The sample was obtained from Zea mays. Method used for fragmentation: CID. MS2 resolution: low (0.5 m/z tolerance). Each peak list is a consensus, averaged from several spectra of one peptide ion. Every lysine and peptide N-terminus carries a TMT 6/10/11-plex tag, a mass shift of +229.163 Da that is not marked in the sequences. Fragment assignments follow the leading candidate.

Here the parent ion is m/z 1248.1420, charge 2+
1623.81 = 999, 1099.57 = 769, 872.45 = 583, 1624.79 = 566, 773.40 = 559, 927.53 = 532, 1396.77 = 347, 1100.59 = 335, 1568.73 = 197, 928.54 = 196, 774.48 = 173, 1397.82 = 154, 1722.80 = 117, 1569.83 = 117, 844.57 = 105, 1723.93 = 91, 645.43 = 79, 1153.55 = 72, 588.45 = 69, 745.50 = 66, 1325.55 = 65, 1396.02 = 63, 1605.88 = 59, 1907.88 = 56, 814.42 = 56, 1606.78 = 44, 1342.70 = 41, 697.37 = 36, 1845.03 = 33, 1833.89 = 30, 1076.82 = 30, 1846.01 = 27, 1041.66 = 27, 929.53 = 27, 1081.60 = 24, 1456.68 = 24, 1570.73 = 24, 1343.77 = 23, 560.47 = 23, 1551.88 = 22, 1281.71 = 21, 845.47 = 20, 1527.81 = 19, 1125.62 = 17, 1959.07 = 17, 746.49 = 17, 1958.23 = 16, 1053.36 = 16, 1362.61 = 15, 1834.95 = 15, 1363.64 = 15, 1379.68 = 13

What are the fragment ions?
y6 814.42
y7 +L 927.53
y9 +GD 1099.57
y11 +QD 1342.70
y14 +PAL 1623.81
y15 +V 1722.80
y17 +GQ 1907.88
y19^2 +PF 1076.82
b3 +NPF 588.45
b4 +G 645.43
b5 +Q 773.40
b6 +V 872.45
b9 +PAL 1153.55
b10 +Q 1281.71
b11 +D 1396.77
b13 +GD 1568.73
b15 +LY 1845.03
y9-18 1081.60
y11-17 1325.55
y14-18 1605.88
y16-17 1833.89
b11-17 1379.68
b13-17 1551.88
a3 560.47
a5 745.50
a6 844.57
b5 M+1 774.48
y7 M+1 928.54
y9 M+1 1100.59
y11 M+1 1343.77
b11 M+1 1397.82
b13 M+1 1569.83
y14 M+1 1624.79
y15 M+1 1723.93
y16-17 M+1 1834.95
b15 M+1 1846.01

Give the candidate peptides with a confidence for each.
- NPFGQVPALQDGDLYLFESR (very strong, 99%)

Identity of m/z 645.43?
The ion b4 accounts for m/z 645.43: the first 4 residues (NPFG), charge 1+.

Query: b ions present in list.
b3, b4, b5, b6, b9, b10, b11, b13 and b15.

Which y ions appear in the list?
y6, y7, y9, y11, y14, y15, y17 and y19.

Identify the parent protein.
Glutathione S-transferase 1 (GST1, P12653), residues 50 to 69.